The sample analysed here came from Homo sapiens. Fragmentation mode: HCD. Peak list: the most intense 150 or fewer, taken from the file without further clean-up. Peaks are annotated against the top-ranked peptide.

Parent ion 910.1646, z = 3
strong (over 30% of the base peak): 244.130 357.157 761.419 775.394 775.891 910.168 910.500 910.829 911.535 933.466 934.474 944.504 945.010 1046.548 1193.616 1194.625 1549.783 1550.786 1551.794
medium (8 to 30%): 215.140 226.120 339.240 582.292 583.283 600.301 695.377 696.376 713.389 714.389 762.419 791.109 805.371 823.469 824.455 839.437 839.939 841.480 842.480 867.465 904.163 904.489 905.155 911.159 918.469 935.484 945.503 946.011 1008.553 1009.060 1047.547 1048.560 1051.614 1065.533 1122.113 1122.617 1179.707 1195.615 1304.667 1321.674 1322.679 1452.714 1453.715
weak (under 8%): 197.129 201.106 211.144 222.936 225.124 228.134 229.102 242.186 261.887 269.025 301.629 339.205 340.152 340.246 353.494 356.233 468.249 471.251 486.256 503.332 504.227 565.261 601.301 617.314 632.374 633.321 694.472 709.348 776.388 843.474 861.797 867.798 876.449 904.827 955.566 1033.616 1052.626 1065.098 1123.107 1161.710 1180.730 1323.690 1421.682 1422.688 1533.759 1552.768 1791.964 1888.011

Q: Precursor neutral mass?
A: Neutral mass = 3 × (m/z − 1.00728) = 2727.472 Da.

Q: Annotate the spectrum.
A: 503.33 -> y4 | 632.37 -> y5 +E | 761.42 -> y6 +E | 876.45 -> y7 +D | 933.47 -> y8 +G | 1046.55 -> y9 +L | 1193.62 -> y10 +F | 1321.67 -> y11 +Q | 1452.71 -> y12 +M | 1549.78 -> y13 +P | 775.39 -> y13++ | 839.44 -> y14++ +K | 1888.01 -> y16 +PI | 944.50 -> y16++ | 1008.55 -> y17++ +K | 1065.10 -> y18++ +L | 1122.11 -> y19++ +N | 791.11 -> y20+++ +K | 486.26 -> b4 | 600.30 -> b5 +N | 713.39 -> b6 +L | 841.48 -> b7 +K | 1051.61 -> b9 +PI | 1179.71 -> b10 +K | 1304.67 -> y11-NH3 | 225.12 -> b2-H2O | 340.15 -> b3-H2O | 468.25 -> b4-H2O | 582.29 -> b5-H2O | 583.28 -> b5-NH3 | 695.38 -> b6-H2O | 823.47 -> b7-H2O | 824.46 -> b7-NH3 | 1033.62 -> b9-H2O | 1161.71 -> b10-H2O | 215.14 -> a2 | 904.16 -> prec-H2O+++ | 910.17 -> prec+++ | 201.11 -> int(PM-CO) | 211.14 -> int(PI) | 228.13 -> int(NL) | 229.10 -> int(PM) | 242.19 -> int(LK) | 244.13 -> int(DK) | 339.24 -> int(LKP) | 356.23 -> int(KNL) | 357.16 -> int(PMQ) | 504.23 -> int(PMQF) | 617.31 -> int(PMQFL) | 340.25 -> int(LKP) M+1 | 601.30 -> b5 M+1 | 696.38 -> b6-H2O M+1 | 714.39 -> b6 M+1 | 762.42 -> y6 M+1 | 775.89 -> y13++ M+1 | 776.39 -> y13++ M+2 | 839.94 -> y14++ M+1 | 842.48 -> b7 M+1 | 904.49 -> prec-H2O+++ M+1 | 904.83 -> prec-H2O+++ M+2 | 905.16 -> prec-H2O+++ M+3 | 910.50 -> prec+++ M+1 | 910.83 -> prec+++ M+2 | 911.16 -> prec+++ M+3 | 934.47 -> y8 M+1 | 935.48 -> y8 M+2 | 945.01 -> y16++ M+1 | 945.50 -> y16++ M+2 | 946.01 -> y16++ M+3 | 1009.06 -> y17++ M+1 | 1047.55 -> y9 M+1 | 1048.56 -> y9 M+2 | 1052.63 -> b9 M+1 | 1122.62 -> y19++ M+1 | 1194.63 -> y10 M+1 | 1322.68 -> y11 M+1 | 1323.69 -> y11 M+2 | 1453.72 -> y12 M+1 | 1550.79 -> y13 M+1 | 1551.79 -> y13 M+2

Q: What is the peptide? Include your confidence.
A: ELDKNLKPIKPMQFLGDEETVRK 99%